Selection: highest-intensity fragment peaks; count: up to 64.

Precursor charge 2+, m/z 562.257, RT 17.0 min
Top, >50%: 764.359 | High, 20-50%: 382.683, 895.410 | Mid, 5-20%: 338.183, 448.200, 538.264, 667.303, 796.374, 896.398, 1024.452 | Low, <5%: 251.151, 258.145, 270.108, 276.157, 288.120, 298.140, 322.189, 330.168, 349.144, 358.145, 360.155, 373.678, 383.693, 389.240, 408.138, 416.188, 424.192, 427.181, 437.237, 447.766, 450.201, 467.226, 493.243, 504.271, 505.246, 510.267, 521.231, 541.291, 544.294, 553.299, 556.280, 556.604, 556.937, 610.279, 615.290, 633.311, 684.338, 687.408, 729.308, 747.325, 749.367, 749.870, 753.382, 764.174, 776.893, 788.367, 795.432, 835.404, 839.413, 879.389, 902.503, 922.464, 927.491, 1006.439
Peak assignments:
- y(2) +YR, 338.183
- y(3) +E, 467.226
- y(4) +A, 538.264
- y(5) +E, 667.303
- y(6) +P, 764.359
- y(6)(2+), 382.683
- y(7) +M, 895.410
- y(7)(2+), 448.200
- y(8) +E, 1024.452
- b(3) +VEM, 360.155
- y(3)-NH3, 450.201
- y(4)-NH3, 521.231
- y(6)-NH3, 747.325
- y(6)-H2O(2+), 373.678
- y(8)-H2O, 1006.439
- int PEA, 298.140
- int EMP, 358.145
- int PEAE, 427.181
Proposed sequence: VEMPEAEYR (confidence 99%)
Mods: none; Chemical formula: C48H74N12O17S; Calculated monoisotopic mass: 1122.5016 Da; Explained intensity: 73%; Bonds covered: 7 of 8; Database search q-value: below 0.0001; Protein's organism: Myxococcus xanthus; Measured neutral mass: 1122.499 Da; Order taken from the database: Y8-R9

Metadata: The sample comes from Myxococcus xanthus DK 1622. Experimental condition: strain: DK1622 background; material: cells. The proteins underwent trypsin digestion. Fragment spectra were generated by HCD and measured on Orbitrap Exploris 480.